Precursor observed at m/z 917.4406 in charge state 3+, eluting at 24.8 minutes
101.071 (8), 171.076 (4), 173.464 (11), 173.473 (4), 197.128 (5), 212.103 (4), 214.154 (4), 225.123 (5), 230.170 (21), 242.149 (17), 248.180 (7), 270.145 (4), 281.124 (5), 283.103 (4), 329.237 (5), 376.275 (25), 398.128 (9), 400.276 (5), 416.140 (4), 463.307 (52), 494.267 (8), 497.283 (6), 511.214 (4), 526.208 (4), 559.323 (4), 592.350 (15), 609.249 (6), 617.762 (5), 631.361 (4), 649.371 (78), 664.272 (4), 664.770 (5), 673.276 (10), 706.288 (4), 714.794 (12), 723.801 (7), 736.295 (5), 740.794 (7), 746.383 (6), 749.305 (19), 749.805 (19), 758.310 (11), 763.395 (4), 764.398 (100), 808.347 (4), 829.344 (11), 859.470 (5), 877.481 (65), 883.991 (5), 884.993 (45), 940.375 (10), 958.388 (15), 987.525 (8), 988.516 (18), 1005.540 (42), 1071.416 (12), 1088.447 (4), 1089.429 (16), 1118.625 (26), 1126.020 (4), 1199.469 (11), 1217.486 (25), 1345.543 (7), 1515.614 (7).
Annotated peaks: y_5+ 764.398 | y_4+ 649.371 | y_6+ 877.481 | y_2+ 463.307 | y_7+ 1005.540 | y_8+ 1118.625 | y_1+ 376.275 | b_10+ 1217.486 | whole tag 230.170 | y_7-NH3+ 988.516 | internal IQ 242.149 | b_9+ 1089.429 | y_3+ 592.350 | b_8+ 958.388 | b_9-H2O+ 1071.416 | b_12-H2O++ 714.794 | b_13-H2O++ 758.310 | b_10-H2O+ 1199.469 | b_7+ 829.344 | b_11++ 673.276 | b_8-H2O+ 940.375 | b_4-H2O+ 398.128 | y_7-H2O+ 987.525 | y_7-H2O++ 494.267 | imm. Q 101.071 | b_13-H2O+ 1515.614 | b_11+ 1345.543 | b_12++ 723.801 | y_5-H2O+ 746.383 | b_10++ 609.249 | b_11-H2O++ isotope 664.770 | y_6-H2O+ 859.470 | internal IQ-CO 214.154 | b_11-H2O++ 664.272 | b_5-H2O+ 511.214 | b_3-H2O+ 283.103 | internal HEMQ 526.208 | b_4+ 416.140 | y_4-H2O+ 631.361
Likeliest peptide: EGNDLYHEMQQTSVIQLDGESK(+229.16)
Probability: 0.99
Molecular formula: C113[13C]4H185N30[15N]O43S
Explained intensity: 78%
Bond coverage: 15 of 21
From protein: ATP synthase subunit beta (CTHT_0006240, G0RYC9)
Species: Chaetomium thermophilum
Observed mass: 2749.300 Da
Order not fixed by the main ion series: E1-D4, L5-H7, S13-V14

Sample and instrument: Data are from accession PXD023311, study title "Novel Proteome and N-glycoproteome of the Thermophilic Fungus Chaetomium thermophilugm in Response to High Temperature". Origin (species): Thermochaetoides thermophila. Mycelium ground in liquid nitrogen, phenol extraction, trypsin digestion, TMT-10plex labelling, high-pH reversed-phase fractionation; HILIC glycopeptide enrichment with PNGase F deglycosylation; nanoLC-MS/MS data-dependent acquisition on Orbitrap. Conditions of this sample: strain: CGMCC 3.17990; material: mycelium; medium: CCM medium; time: 3 days growth; temperature: 30, 50 and 55 °C mixed in one TMT set; fraction: 3. Proteolysis was carried out with trypsin. Mass spectrometer Q Exactive Plus, fragmentation HCD.